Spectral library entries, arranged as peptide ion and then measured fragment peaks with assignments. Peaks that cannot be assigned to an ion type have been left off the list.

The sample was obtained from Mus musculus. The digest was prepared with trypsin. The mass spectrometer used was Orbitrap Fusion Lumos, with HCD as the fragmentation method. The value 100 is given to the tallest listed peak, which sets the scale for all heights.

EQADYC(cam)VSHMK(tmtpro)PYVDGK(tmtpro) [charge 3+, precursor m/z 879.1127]
136.076,16.52 <immonium Y>;240.098,40.57 <b_2-H2O+>;258.109,15.54 <b_2+>;305.215,40.64 <intact tag>
311.136,15.32 <b_3-H2O+>;426.163,31.47 <b_4-H2O+>;451.322,10.73 <y_1+>;508.343,49.76 <y_2+>
589.228,12.28 <b_5-H2O+>;623.372,27.54 <y_3+>;707.935,23.78 <y_7++>;722.439,23.90 <y_4+>
788.446,19.90 <internal SHMK(tmtpro)>;827.390,11.05 <b_11++>;841.982,11.91 <y_9++>;885.504,30.05 <y_5+>
982.555,100.00 <y_6+>;1072.423,13.35 <b_9-H2O+>;1090.420,11.09 <b_9+>
Confidence: 99%

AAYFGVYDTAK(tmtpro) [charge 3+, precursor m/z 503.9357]
115.087,12.56 <a_2+>;120.081,11.17 <immonium F>;136.076,90.46 <immonium Y>;143.081,8.85 <b_2+>
145.097,6.79 <internal TA-CO>;173.092,3.32 <internal TA>;205.097,5.96 <internal FG>;251.103,3.32 <internal YD-CO>
261.682,3.48 <y_2++>;279.098,11.11 <internal YD>;283.144,13.06 <internal YF-CO>;304.166,6.55 <internal FGV>
305.215,7.58 <intact tag>;306.145,11.25 <b_3+>;311.139,7.69 <internal YF>;360.715,5.22 <y_4-H2O++>
362.134,4.72 <internal YDT-H2O>;368.160,12.55 <internal YFG>;380.146,3.46 <internal YDT>;442.248,3.44 <y_5-H2O++>
451.320,100.00 <y_1+>;467.230,3.71 <internal YFGV>;482.240,4.18 <a_5+>;510.235,6.12 <b_5+>
522.358,46.97 <y_2+>;581.309,4.56 <a_6+>;609.303,5.29 <b_6+>;623.405,13.85 <y_3+>
720.422,12.52 <y_4-H2O+>;738.433,10.91 <y_4+>;883.485,7.93 <y_5-H2O+>;901.497,4.66 <y_5+>
Confidence: 99%

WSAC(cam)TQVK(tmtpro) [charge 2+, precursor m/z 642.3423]
159.092,29.03 <immonium W>;204.080,3.20 <internal AC(cam)-CO>;212.103,2.70 <internal TQ-H2O>;230.114,6.52 <internal TQ>
232.075,8.24 <internal AC(cam)>;234.091,2.58 <internal C(cam)T-CO>;246.124,4.03 <a_2+>;256.108,16.30 <b_2-H2O+>
262.086,3.56 <internal C(cam)T>;274.119,10.57 <b_2+>;305.214,6.47 <intact tag>;319.107,5.10 <internal SAC(cam)>
327.145,20.48 <b_3-H2O+>;345.158,5.98 <b_3+>;372.134,5.36 <internal C(cam)TQ-H2O>;390.144,6.94 <internal C(cam)TQ>
451.320,100.00 <y_1+>;477.192,2.38 <a_4+>;505.188,3.05 <b_4+>;550.389,63.77 <y_2+>
588.224,3.07 <b_5-H2O+>;660.434,4.30 <y_3-H2O+>;661.421,15.61 <y_3-NH3+>;678.447,22.90 <y_3+>
779.495,30.64 <y_4+>;939.526,10.04 <y_5+>;1010.561,6.08 <y_6+>;1097.594,5.95 <y_7+>
Confidence: 99%

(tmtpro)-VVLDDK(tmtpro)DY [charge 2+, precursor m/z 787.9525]
136.076,13.80 <immonium Y>;305.215,63.30 <intact tag>;376.288,53.38 <a_1+>;404.283,100.00 <b_1+>
503.352,62.14 <b_2+>;616.436,35.28 <b_3+>;697.414,33.61 <b_7++>;729.410,49.58 <y_3+>
731.463,43.16 <b_4+>;778.389,19.72 <internal DDK(tmtpro)D>;844.439,46.93 <y_4+>;846.491,46.96 <b_5+>
959.465,33.53 <y_5+>;1072.544,33.17 <y_6+>;1171.617,44.12 <y_7+>
Confidence: 99%

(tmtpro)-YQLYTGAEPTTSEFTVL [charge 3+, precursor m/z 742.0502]
102.055,4.58 <immonium E>;120.081,15.36 <immonium F>;136.076,63.67 <immonium Y>;159.076,3.66 <internal TG>
171.113,4.39 <internal PT-CO>;173.128,10.14 <internal TV-CO>;181.097,5.80 <internal PT-H2O>;199.108,6.34 <internal PT>
201.087,4.39 <internal AE>;201.123,4.22 <internal TV>;217.082,4.37 <internal SE>;230.114,6.18 <internal TGA>
231.113,6.83 <internal FT-H2O>;231.171,10.50 <y_2+>;247.108,6.57 <internal YT-H2O>;249.123,3.53 <internal FT>
258.109,3.81 <internal GAE>;265.118,4.07 <internal YT>;282.145,16.27 <internal PTT-H2O>;300.155,5.65 <internal PTT>
305.215,6.40 <intact tag>;359.156,4.07 <internal TGAE>;393.177,4.52 <internal YTGA>;468.277,24.54 <b_1+>
516.232,12.32 <internal PTTSE>;596.336,76.32 <b_2+>;663.299,4.46 <internal PTTSEF>;681.425,11.74 <a_3+>
709.420,100.00 <b_3+>;844.486,5.00 <a_4+>;872.483,32.28 <b_4+>;973.534,10.25 <b_5+>
1030.555,9.65 <b_6+>;1101.591,14.03 <b_7+>;1202.642,3.91 <a_8+>;1212.615,6.43 <b_8-H2O+>
1230.632,31.79 <b_8+>
Confidence: 99%